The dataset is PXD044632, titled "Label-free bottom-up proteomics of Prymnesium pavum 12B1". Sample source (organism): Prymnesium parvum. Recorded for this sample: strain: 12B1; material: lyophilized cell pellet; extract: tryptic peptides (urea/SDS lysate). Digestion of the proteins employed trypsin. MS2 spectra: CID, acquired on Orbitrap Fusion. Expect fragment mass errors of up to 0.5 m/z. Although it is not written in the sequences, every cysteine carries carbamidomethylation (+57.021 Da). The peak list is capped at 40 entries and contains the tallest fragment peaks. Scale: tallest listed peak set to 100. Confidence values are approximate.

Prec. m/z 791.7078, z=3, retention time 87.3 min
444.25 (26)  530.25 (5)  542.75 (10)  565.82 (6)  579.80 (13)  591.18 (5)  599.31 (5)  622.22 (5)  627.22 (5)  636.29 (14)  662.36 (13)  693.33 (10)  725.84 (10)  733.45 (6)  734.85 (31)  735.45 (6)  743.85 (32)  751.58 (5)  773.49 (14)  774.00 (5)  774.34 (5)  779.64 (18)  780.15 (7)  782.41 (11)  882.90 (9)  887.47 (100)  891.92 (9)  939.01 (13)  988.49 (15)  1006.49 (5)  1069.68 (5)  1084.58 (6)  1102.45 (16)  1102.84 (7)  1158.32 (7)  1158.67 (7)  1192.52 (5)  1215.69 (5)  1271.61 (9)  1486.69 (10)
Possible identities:
1. CGGSTQPYHAVINTPGAGWMIR [90%]
Mods: only the fixed ones
Elemental formula: C103H157N31O30S2
Calculated monoisotopic mass: 2372.1154 Da
Explained intensity: 76%
Bond coverage: 8 of 21
Source protein: Uncharacterized protein (AB1Y20_020492, A0AB34JZH5)
Location: 274-295
Organism: Prymnesium parvum
Observed mass: 2372.102 Da
Fragment assignments: 662.36 -> y5 | 733.45 -> y6 | 887.47 -> y8 | 444.25 -> y8++ | 1102.45 -> y10 | 1215.69 -> y11 | 891.92 -> y16++ | 1006.49 -> y18++ | 591.18 -> b6 | 530.25 -> b10++ | 1158.67 -> b11 | 579.80 -> b11++ | 1271.61 -> b12 | 636.29 -> b12++ | 1486.69 -> b14 | 743.85 -> b14++ | 773.49 -> y7-NH3 | 1084.58 -> y10-H2O | 599.31 -> y11-H2O++ | 882.90 -> y16-H2O++ | 1069.68 -> y20-H2O++ | 627.22 -> b12-H2O++ | 734.85 -> b14-H2O++ | 693.33 -> b13++ or y13++ | 988.49 -> y9 or b9